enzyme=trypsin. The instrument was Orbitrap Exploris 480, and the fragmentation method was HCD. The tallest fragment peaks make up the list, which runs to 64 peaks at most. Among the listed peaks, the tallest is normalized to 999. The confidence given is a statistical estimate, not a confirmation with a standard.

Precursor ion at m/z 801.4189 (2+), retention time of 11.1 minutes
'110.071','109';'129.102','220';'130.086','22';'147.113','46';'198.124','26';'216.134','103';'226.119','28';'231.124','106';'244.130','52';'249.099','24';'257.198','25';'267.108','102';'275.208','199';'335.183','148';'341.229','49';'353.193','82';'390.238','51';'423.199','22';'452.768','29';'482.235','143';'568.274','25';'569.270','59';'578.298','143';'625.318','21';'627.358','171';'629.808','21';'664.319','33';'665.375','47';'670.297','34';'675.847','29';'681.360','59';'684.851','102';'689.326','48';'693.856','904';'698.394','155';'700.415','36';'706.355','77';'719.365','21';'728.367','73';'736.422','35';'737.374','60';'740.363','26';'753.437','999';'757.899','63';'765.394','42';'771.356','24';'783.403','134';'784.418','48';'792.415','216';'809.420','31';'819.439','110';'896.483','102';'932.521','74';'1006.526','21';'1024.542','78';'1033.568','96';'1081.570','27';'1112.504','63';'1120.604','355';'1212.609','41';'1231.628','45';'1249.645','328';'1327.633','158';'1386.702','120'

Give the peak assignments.
* 147.113 = y1 +K
* 275.208 = y2 +K
* 390.238 = y3 +D
* 578.298 = y5 +GM
* 706.355 = y6 +Q
* 819.439 = y7 +L
* 932.521 = y8 +L
* 1033.568 = y9 +T
* 1120.604 = y10 +S
* 1249.645 = y11 +E
* 1386.702 = y12 +H
* 693.856 = y12^2
* 757.899 = y13^2 +K
* 216.134 = b2 +SK
* 353.193 = b3 +H
* 482.235 = b4 +E
* 569.270 = b5 +S
* 783.403 = b7 +TL
* 896.483 = b8 +L
* 1024.542 = b9 +Q
* 1081.570 = b10 +G
* 1212.609 = b11 +M
* 1327.633 = b12 +D
* 664.319 = b12^2
* 728.367 = b13^2 +K
* 129.102 = y1-H2O
* 130.086 = y1-NH3
* 257.198 = y2-H2O
* 689.326 = y6-NH3
* 1231.628 = y11-H2O
* 684.851 = y12-H2O^2
* 198.124 = b2-H2O
* 335.183 = b3-H2O
* 765.394 = b7-H2O
* 1006.526 = b9-H2O
* 719.365 = b13-H2O^2
* 792.415 = p-H2O^2
* 244.130 = int. DK
* 249.099 = int. HE-H2O
* 267.108 = int. HE
* 110.071 = H immonium

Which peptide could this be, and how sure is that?
SKHESTLLQGMDKK, probability 99%